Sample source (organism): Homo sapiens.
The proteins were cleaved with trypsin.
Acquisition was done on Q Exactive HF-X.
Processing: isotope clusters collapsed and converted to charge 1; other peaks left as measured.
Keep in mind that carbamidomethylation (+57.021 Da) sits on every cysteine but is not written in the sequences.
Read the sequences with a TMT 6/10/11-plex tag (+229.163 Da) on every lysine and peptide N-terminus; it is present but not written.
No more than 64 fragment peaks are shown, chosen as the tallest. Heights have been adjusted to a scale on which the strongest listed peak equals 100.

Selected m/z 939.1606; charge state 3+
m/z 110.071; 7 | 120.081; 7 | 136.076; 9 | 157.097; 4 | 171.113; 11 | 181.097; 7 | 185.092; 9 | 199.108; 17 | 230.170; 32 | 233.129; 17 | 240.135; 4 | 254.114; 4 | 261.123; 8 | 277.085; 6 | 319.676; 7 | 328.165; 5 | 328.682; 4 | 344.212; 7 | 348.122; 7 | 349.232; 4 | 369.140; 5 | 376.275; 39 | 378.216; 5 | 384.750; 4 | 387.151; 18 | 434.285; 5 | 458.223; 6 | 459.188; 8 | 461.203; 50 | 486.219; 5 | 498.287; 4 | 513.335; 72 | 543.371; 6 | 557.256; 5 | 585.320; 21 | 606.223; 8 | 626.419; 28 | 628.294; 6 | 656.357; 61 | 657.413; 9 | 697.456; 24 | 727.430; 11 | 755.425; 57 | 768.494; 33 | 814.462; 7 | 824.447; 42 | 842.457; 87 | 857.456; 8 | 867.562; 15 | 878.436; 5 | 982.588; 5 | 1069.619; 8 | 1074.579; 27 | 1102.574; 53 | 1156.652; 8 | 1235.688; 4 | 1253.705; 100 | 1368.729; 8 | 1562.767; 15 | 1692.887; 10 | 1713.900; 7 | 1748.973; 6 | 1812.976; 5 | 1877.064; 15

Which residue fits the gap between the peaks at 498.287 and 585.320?
The distance between the peaks is 87.033, which fits the residue mass of serine (S), 87.032.

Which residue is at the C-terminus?
K, lysine.

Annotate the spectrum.
y1 +K = 376.275; y2 +H = 513.335; y3 +L = 626.419; y4 +A = 697.456; y4^2 = 349.232; y5 +A = 768.494; y5^2 = 384.750; y6 +V = 867.562; y6^2 = 434.285; y7 +D = 982.588; y8 +S = 1069.619; y9 +S = 1156.652; y10 +P = 1253.705; y11 +N[Deamidated] = 1368.729; y14 +PTF = 1713.900; y14^2 = 857.456; b2 +GG = 344.212; b4 +PG = 498.287; b5 +S = 585.320; b6 +A = 656.357; b7 +V = 755.425; b8 +S = 842.457; b10 +PY = 1102.574; b14 = 1562.767; y10-H2O = 1235.688; b8-H2O = 824.447; a7 = 727.430; a8 = 814.462; a10 = 1074.579; SP-CO internal = 157.097; AV internal = 171.113; PT-H2O internal = 181.097; SP internal = 185.092; PT internal = 199.108; PY-CO internal = 233.129; PY internal = 261.123; N[Deamidated]PSS internal = 387.151; PTFN[Deamidated] internal = 461.203; PSSDV internal = 486.219; PSSDVA internal = 557.256; immonium H = 110.071; immonium F = 120.081; immonium Y = 136.076; cleaved tag = 230.170

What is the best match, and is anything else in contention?
GGPGSAVSPYPTFN[Deamidated]PSSDVAALHK - 0.99

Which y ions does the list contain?
y1, y2, y3, y4, y5, y6, y7, y8, y9, y10, y11 and y14.

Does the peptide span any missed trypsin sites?
There are none.

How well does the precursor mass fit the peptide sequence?
By calculation the m/z is 939.1604, which means an error of +0.2 ppm.